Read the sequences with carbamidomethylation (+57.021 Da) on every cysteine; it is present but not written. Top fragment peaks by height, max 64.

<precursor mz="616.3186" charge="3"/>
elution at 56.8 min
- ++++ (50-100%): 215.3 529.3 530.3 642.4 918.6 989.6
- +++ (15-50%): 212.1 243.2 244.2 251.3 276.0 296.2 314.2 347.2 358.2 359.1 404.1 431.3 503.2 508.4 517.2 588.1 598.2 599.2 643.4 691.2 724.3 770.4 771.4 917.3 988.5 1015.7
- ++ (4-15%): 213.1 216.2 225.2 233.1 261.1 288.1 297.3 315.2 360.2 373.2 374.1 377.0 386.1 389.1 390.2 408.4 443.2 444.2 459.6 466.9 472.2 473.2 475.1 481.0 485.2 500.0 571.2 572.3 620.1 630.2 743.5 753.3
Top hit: FMELVVLPNISNEADR (90%)
Modifications: none | Formula: C81H131N21O26S | Precursor error: +2.4 ppm | Intensity explained: 15% | Protein match: Stage IV sporulation protein A (spoIVA, P35149) | Position in protein: 37-52 | Protein's organism: Bacillus subtilis | Neutral mass: 1845.934 Da
Peak annotations:
y8 918.6
b14-H2O^2 770.4
y6 691.2
y9^2 508.4
y9 1015.7
a2 251.3
b3 408.4
b3-H2O 390.2

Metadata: Material from Bacillus subtilis subsp. subtilis NCIB 3610 = ATCC 6051 = DSM 10 was analysed. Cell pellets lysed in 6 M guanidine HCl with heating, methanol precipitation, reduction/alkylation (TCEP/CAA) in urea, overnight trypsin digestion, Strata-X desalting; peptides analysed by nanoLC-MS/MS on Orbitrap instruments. The enzyme used for digestion was trypsin. Tandem mass spectra were obtained by HCD. Low-resolution MS/MS; allow 0.5 m/z on fragment masses.